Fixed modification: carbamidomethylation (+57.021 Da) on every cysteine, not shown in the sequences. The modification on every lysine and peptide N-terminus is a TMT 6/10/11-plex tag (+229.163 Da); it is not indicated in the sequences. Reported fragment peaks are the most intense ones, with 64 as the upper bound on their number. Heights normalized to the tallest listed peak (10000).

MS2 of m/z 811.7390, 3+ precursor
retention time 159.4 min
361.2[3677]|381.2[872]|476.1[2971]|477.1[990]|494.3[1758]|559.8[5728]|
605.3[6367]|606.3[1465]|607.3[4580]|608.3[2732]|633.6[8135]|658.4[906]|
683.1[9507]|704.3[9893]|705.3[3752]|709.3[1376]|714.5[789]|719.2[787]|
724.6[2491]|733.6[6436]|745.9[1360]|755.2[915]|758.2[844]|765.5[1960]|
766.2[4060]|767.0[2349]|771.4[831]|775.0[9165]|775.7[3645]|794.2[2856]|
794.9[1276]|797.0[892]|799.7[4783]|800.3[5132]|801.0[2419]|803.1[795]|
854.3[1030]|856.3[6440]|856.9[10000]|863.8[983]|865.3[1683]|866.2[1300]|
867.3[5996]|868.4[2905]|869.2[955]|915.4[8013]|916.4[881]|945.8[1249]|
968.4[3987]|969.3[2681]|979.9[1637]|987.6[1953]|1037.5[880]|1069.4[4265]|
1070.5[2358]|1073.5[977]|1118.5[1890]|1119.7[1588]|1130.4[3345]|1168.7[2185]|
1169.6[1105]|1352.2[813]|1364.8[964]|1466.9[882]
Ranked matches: {"TLYPPADMFVTTYVEDWR": 0.99}
Modified residues: only the fixed ones; Calculated mass: 2432.1925 Da; Mass error: +1.1 ppm; Share of listed intensity explained: 61%; Protein's organism: Paratrimastix pyriformis; Neutral mass: 2432.195 Da; Stretches of unproven order: T1-Y3, P4-M8
Marked peaks: 361.2 is y(2) | 476.1 is y(3) | 477.1 is y(3) isotope | 559.8 is b(8)++ | 605.3 is y(4) | 606.3 is y(4) isotope | 607.3 is b(3) | 633.6 is b(9)++ | 658.4 is y(10)++ | 683.1 is b(10)++ | 704.3 is y(5) | 705.3 is y(5) isotope | 733.6 is b(11)++ | 775.0 is b(12)-H2O++ | 865.3 is y(14)++ or b(13)++ | 867.3 is y(6) | 868.4 is y(6) isotope | 915.4 is b(14)++ | 968.4 is y(7) | 969.3 is y(7) isotope | 979.9 is b(15)++ | 1069.4 is y(8) | 1070.5 is y(8) isotope | 1118.5 is b(8) | 1130.4 is b(17)++ | 1168.7 is y(9) | 1169.6 is y(9) isotope | 1364.8 is b(10)

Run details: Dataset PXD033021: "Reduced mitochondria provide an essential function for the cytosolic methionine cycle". Species: Paratrimastix pyriformis. Sample details: material: cells; tmt channels: differential centrifugation subcellular fractions (LOPIT). The peptides come from proteins digested with trypsin. The peptide ions were fragmented by CID; the mass spectrometer was Orbitrap Fusion. MS2 resolution: low (0.5 m/z tolerance).